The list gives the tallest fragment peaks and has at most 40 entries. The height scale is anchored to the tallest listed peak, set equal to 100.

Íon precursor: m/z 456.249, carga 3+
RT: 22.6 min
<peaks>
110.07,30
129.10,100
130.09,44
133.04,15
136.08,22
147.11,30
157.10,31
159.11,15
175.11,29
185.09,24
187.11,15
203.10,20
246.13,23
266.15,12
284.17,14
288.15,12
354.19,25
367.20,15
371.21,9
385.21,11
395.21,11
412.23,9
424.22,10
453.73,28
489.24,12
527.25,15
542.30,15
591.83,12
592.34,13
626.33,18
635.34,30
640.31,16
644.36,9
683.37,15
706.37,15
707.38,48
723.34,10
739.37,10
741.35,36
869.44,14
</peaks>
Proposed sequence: PSVTLKDVDQHK (confident, 99%)
Modified residues: none
Elemental formula: C59H99N17O20
Monoisotopic mass: 1365.7252 Da
Explained intensity: 63%
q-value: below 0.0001
Protein: 40S ribosomal protein S19a (100113728, A0A7M7G3M2)
Location: 2-13
Organism: Nasonia vitripennis
Order not shown by the fragments: V3-T4
Interpreted peaks:
  129.10 y1-18
  130.09 y1-17
  741.35 y6
  157.10 a2
  147.11 y1
  635.34 y11^2
  110.07 immonium H
  185.09 b2
  626.33 y5
  527.25 y4
  367.20 b4-18
  159.11 int. SV-28
  542.30 b10^2
  187.11 int. SV
  284.17 y2
  869.44 y7
  288.15 int. SVT
  591.83 y10^2
  266.15 b3-18
  385.21 b4
  395.21 y3-17
  723.34 y6-18
  371.21 b7^2
  412.23 y3

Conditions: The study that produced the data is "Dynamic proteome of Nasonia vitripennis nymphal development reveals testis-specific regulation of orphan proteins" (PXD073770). Taxonomy: Nasonia vitripennis. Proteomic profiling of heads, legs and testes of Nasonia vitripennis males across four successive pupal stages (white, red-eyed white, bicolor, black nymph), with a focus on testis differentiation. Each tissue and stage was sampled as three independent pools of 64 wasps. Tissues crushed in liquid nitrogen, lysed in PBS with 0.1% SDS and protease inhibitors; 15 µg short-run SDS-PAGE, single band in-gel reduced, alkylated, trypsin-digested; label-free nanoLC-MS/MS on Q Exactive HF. For digestion, trypsin was used. Instrument used: Q Exactive HF.